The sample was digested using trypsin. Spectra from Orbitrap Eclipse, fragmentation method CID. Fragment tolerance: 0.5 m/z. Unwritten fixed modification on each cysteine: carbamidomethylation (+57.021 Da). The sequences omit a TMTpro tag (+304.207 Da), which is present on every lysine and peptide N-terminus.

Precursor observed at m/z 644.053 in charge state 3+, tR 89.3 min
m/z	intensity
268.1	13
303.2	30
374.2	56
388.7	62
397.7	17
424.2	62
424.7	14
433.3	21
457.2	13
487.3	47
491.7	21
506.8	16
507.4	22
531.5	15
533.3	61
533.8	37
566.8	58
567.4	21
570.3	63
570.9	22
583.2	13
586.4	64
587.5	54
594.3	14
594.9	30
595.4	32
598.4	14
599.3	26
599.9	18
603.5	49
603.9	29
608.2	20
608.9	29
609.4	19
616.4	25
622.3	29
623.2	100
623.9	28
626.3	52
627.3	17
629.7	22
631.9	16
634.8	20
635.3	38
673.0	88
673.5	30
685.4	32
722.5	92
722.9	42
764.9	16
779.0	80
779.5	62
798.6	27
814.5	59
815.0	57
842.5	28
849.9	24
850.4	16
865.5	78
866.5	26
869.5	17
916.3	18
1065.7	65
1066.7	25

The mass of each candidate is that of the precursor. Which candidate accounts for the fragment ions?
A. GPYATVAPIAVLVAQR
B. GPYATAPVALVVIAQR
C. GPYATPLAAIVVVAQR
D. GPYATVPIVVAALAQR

Candidate B. Series b and y, matched ions: 6 for A, 11 for B, 3 for C and 5 for D.

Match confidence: very high
Fragment assignments: {"303.2": "y2", "374.2": "y3", "487.3": "y4", "586.4": "y5", "685.4": "y6", "798.6": "y7", "1065.7": "y10", "533.3": "y10(2+)", "622.3": "b3", "865.5": "b6", "531.5": "b8(2+)", "566.8": "b9(2+)", "623.2": "b10(2+)", "673.0": "b11(2+)", "722.5": "b12(2+)", "779.0": "b13(2+)", "814.5": "b14(2+)", "594.3": "a3", "869.5": "y8 or b15-H2O(2+)", "866.5": "b6 13C", "1066.7": "y10 13C"}